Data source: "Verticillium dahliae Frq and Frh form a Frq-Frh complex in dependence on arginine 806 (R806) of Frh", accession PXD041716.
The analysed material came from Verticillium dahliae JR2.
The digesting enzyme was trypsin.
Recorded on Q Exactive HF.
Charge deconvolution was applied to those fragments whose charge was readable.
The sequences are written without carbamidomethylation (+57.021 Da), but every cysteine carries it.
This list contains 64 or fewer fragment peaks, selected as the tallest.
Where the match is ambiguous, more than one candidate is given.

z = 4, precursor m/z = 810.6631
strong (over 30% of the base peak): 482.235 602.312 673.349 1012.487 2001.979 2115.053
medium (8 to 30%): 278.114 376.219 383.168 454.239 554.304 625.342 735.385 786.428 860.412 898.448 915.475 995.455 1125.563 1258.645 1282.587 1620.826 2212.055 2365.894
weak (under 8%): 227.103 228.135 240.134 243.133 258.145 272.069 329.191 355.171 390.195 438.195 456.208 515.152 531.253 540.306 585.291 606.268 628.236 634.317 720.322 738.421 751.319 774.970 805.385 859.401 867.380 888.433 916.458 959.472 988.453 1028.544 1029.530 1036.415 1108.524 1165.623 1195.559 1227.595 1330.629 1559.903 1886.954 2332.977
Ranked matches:
#1 ASSHVPGVYNILDLEEEKTEIELAPETQK (0.99)
PTMs: none | Molecular formula: C142H227N35O51 | Theoretical neutral mass: 3238.6245 Da | Mass error: -0.4 ppm | Backbone bonds with an ion: 15 of 28 | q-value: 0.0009 | Protein: DUF6699 domain-containing protein (BJF96_g31, A0A2J8EHD7) | Residues: 28-56 | Precursor neutral mass: 3238.623 Da | Residues the ladder does not order: A1-H4, P6-V8, L14-K18, T19-E20, P25-E26, T27-K29
Annotated peaks: internal PE = 227.103; internal NI = 228.135; internal LE = 243.133; y2-NH3 = 258.145; internal YN = 278.114; a4 = 355.171; y3 = 376.219; b4 = 383.168; a5 = 454.239; internal PETQ = 456.208; b5 = 482.235; internal PGVYN = 531.253; y5-NH3 = 585.291; y5 = 602.312; y6 = 673.349; b8 = 735.385; y7 = 786.428; b9 = 898.448; y8 = 915.475; b10-NH3 = 995.455; b10 = 1012.487; y9 = 1028.544; b11-NH3 = 1108.524; b11 = 1125.563; b22²⁺ = 1227.595; y11 = 1258.645; y16 = 1886.954; y17 = 2001.979; y18 = 2115.053; b20 = 2212.055